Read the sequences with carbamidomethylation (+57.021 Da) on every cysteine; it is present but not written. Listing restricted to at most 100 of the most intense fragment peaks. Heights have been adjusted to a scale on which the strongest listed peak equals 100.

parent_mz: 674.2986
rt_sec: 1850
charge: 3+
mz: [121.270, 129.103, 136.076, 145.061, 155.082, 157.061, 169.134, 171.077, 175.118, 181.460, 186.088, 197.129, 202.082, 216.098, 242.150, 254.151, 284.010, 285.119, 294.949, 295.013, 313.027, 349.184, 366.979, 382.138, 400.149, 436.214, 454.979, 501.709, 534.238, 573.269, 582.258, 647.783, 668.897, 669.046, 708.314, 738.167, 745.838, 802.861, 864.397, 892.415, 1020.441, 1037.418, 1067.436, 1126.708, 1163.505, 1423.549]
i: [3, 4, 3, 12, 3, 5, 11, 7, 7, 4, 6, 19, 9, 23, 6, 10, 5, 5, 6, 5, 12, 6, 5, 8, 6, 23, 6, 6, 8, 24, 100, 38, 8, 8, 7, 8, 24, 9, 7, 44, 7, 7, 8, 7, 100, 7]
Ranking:
1. SGANSGGPVMPSDYQHSSSR [near certain]
Modifications: none; Calculated mass: 2019.8705 Da; Mass error: +1.7 ppm; Explained intensity: 68%; From protein: Cyclin-dependent kinase 19 (CDK19, Q9BWU1); Location: 445-464; Precursor neutral mass: 2019.874 Da; Stretches of unproven order: S1-G2, N4-S5, P8-V9, P11-D13, Y14-Q15
Ions assigned: {"1163.505": "y(10)", "582.258": "y(10)^2+", "647.783": "y(11)^2+", "573.269": "y(5)", "745.838": "y(13)^2+", "216.098": "b(3)", "436.214": "y(4)", "197.129": "int. PV", "145.061": "b(2)", "169.134": "int. PV-28", "254.151": "int. GPV", "202.082": "int. NS", "802.861": "y(15)^2+", "864.397": "y(7)", "175.118": "y(1)", "349.184": "y(3)", "400.149": "b(5)-17", "186.088": "int. AN", "136.076": "immonium Y", "155.082": "int. GP"}

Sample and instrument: organism=Homo sapiens. Fragmentation | HCD.